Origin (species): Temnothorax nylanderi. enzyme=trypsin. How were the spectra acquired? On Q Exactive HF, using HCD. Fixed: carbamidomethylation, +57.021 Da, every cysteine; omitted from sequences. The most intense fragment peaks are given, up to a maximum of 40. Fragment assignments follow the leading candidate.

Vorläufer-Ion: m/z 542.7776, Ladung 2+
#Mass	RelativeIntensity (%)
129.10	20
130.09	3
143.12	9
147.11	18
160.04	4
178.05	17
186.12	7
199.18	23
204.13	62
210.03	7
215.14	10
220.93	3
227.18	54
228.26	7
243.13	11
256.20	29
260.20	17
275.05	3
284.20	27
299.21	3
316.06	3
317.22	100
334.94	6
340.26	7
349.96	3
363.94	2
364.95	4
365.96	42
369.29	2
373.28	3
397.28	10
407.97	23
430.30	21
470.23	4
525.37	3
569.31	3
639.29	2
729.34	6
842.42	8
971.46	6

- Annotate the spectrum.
  m/z 147.11: y1 +K
m/z 204.13: y2 +G
m/z 470.23: y4 +HE
m/z 569.31: y5 +V
m/z 729.34: y6 +C
m/z 842.42: y7 +I
m/z 971.46: y8 +E
m/z 243.13: b2 +IE
m/z 129.10: y1-H2O
m/z 130.09: y1-NH3
m/z 186.12: y2-H2O
m/z 215.14: a2

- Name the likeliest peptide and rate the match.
  IEICVHEGK
Confidence in the match: high

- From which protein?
  Carboxylic ester hydrolase (LOC112463450, A0A6J1QYC8, Temnothorax curvispinosus), residues 6 to 14 (shared; other genes: 1).

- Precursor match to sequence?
  Theoretical m/z = 542.7764, thus error = +2.2 ppm.